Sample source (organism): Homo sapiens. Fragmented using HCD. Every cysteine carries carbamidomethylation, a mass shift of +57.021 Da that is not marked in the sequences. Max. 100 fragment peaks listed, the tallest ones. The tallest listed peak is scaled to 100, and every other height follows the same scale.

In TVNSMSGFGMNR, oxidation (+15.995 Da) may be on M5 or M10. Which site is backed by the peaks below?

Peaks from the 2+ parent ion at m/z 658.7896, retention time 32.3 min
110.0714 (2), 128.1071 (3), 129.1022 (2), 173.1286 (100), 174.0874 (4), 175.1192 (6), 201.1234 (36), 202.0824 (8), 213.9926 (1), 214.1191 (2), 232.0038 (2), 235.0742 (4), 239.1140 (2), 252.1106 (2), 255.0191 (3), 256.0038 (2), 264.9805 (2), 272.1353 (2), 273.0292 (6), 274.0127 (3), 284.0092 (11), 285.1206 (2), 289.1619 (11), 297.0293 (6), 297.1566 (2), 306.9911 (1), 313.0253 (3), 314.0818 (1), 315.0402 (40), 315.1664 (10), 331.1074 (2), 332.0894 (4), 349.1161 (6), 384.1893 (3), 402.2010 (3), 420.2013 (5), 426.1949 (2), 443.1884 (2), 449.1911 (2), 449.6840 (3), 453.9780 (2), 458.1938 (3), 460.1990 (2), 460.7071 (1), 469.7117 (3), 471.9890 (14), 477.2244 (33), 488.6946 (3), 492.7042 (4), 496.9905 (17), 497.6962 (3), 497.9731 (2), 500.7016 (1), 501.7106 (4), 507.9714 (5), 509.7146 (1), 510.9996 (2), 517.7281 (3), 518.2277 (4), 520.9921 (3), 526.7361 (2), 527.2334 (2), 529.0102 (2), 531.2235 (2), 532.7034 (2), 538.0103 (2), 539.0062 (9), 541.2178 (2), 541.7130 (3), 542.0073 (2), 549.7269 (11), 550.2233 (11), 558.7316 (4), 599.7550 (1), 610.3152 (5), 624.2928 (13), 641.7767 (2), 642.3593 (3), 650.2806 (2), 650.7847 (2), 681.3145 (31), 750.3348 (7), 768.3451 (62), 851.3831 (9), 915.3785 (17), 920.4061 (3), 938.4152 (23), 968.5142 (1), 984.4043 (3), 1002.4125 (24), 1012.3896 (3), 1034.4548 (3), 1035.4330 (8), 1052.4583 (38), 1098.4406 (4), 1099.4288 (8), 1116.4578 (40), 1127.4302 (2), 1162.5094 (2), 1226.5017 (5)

It is on M5, making the peptide TVNSM[Oxidation]SGFGMNR. For y4 at 477.2244, y6 at 681.3145 and y7 at 768.3451, M5 gives a match and placement on M10 gives none.

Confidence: 0.99
What each peak is: 173.1286 is a2; 768.3451 is y7; 1116.4578 is y10; 1052.4583 is y10-CH4SO; 201.1234 is b2; 477.2244 is y4; 681.3145 is y6; 1002.4125 is y9; 938.4152 is y9-CH4SO; 915.3785 is y8; 624.2928 is y5; 550.2233 is y10-NH3++; 549.7269 is y10-H2O++; 289.1619 is y2; 315.1664 is b3; 851.3831 is y8-CH4SO; 202.0824 is int(NS); 1099.4288 is y10-NH3; 750.3348 is y7-H2O; 175.1192 is y1; 349.1161 is int(NSM[Oxidation]); 420.2013 is y3; 492.7042 is y9-H2O++; 558.7316 is y10++; 1098.4406 is y10-H2O; 235.0742 is int(SM[Oxidation]); 174.0874 is int(NS-CO); 501.7106 is y9++; 402.2010 is b4; 458.1938 is y8++; 384.1893 is b4-H2O; 984.4043 is y9-H2O; 469.7117 is y9-CH4SO++; 449.6840 is y8-NH3++; 650.7847 is precursor-NH3++ iso1; 650.2806 is precursor-NH3++; 331.1074 is int(NSM[Oxidation]-H2O); 527.2334 is y10-CH4SO++ iso1; 272.1353 is y2-NH3; 214.1191 is int(VN); 460.1990 is y4-NH3; 297.1566 is b3-H2O; 531.2235 is b5-H2O; 426.1949 is y8-CH4SO++; 449.1911 is y8-H2O++; 526.7361 is y10-CH4SO++; 599.7550 is y11-NH3++